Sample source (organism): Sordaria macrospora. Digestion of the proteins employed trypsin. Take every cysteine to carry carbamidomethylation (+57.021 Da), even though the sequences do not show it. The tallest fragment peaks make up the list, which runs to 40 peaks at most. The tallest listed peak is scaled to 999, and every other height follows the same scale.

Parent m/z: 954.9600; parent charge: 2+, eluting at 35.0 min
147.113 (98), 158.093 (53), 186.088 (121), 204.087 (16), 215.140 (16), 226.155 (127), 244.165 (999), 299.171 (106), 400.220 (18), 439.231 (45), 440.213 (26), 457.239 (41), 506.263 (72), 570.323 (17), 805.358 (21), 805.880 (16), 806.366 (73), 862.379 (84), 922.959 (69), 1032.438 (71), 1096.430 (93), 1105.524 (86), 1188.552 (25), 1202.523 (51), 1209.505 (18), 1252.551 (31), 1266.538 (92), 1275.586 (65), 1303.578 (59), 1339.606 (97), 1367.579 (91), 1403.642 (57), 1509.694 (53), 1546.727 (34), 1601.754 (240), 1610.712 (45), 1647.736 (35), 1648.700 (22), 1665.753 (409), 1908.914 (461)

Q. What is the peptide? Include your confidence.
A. NALTGLSM(+15.99)GGGKGGADFDPK
Probability: 99%

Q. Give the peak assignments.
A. 244.17: y2, 1908.91: prec, 1665.75: b18, 1601.75: b18-CH4SO, 226.16: y2-H2O, 186.09: b2, 299.17: b3, 147.11: y1, 1339.61: y14, 1105.52: y12, 806.37: y8, 506.26: y4, 922.96: prec-CH4SO²⁺, 1403.64: b16, 1509.69: y16, 158.09: a2, 439.23: b5-H2O, 457.24: b5, 1647.74: b18-H2O, 1252.55: y13, 440.21: b5-NH3, 1648.70: b18-NH3, 400.22: b4, 570.32: b6, 805.88: y17²⁺, 215.14: int LT

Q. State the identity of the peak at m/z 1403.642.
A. m/z 1403.642 is b16: the first 16 residues (NALTGLSMGGGKGGAD), charge 1+.

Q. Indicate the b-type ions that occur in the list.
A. b2, b3, b4, b5, b6, b16 and b18.

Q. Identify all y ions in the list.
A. y1, y2, y4, y8, y12, y13, y14, y16 and y17.

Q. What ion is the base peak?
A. m/z 244.165: y2, the last 2 residues (PK), charge 1+.